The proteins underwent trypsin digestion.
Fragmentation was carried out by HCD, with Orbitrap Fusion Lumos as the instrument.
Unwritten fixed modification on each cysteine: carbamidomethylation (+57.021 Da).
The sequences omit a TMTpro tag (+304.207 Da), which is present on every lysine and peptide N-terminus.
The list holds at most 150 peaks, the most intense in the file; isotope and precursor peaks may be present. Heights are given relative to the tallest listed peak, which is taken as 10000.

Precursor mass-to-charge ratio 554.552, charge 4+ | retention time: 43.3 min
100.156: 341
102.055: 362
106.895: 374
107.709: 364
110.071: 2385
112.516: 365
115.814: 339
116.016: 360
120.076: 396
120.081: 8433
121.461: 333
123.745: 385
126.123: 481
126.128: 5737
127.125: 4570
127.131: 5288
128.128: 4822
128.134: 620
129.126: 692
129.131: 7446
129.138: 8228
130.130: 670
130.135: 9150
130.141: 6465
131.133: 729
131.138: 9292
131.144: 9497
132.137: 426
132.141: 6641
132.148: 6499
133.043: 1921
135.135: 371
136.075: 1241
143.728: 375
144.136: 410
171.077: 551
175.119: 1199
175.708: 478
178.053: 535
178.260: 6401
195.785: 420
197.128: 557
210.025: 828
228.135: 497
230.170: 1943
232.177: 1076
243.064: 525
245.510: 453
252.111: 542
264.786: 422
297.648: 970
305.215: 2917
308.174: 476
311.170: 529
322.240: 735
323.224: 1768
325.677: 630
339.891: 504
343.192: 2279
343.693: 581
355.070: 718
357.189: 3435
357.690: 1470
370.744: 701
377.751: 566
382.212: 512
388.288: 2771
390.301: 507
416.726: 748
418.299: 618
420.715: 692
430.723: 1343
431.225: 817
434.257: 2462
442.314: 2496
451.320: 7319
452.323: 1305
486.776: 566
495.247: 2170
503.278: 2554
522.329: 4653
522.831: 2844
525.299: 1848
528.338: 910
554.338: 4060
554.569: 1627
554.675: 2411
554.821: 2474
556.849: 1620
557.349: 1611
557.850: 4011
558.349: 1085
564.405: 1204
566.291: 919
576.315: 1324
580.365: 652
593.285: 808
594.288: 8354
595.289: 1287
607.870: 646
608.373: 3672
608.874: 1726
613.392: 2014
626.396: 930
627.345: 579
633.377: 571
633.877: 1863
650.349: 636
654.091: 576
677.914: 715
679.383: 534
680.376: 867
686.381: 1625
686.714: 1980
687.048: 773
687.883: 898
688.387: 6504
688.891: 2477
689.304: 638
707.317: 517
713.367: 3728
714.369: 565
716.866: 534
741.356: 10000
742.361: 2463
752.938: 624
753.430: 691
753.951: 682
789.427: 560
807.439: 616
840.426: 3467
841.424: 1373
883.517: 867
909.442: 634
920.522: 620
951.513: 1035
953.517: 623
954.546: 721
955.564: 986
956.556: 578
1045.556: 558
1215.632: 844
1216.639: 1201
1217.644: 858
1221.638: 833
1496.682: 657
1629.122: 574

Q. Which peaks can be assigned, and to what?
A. 451.320 (y1); 442.314 (y2(2+)); 522.329 (y3(2+)); 557.850 (y4(2+)); 608.373 (y5(2+)); 688.387 (y6(2+)); 434.257 (b1); 594.288 (b2); 741.356 (b3); 840.426 (b4); 679.383 (y6-H2O(2+)); 566.291 (a2); 713.367 (a3); 102.055 (immonium E); 120.081 (immonium F); 133.043 (immonium C(cam)); 305.215 (whole tag); 126.123 (reporter); 126.128 (reporter); 127.125 (reporter); 127.131 (reporter); 128.128 (reporter); 128.134 (reporter); 129.126 (reporter); 129.131 (reporter); 129.138 (reporter); 130.130 (reporter); 130.135 (reporter); 130.141 (reporter); 131.133 (reporter); 131.138 (reporter); 131.144 (reporter); 132.137 (reporter); 132.141 (reporter); 132.148 (reporter); 452.323 (y1 isotope); 522.831 (y3(2+) isotope); 558.349 (y4(2+) isotope); 595.289 (b2 isotope); 608.874 (y5(2+) isotope); 688.891 (y6(2+) isotope); 714.369 (a3 isotope); 742.361 (b3 isotope); 841.424 (b4 isotope)

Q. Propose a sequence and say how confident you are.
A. ECFVCTACKK
Probability: 99%
Competing matches: -

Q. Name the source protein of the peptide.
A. Four and a half LIM domains protein 2 (Fhl2, O70433), residues 184 to 193.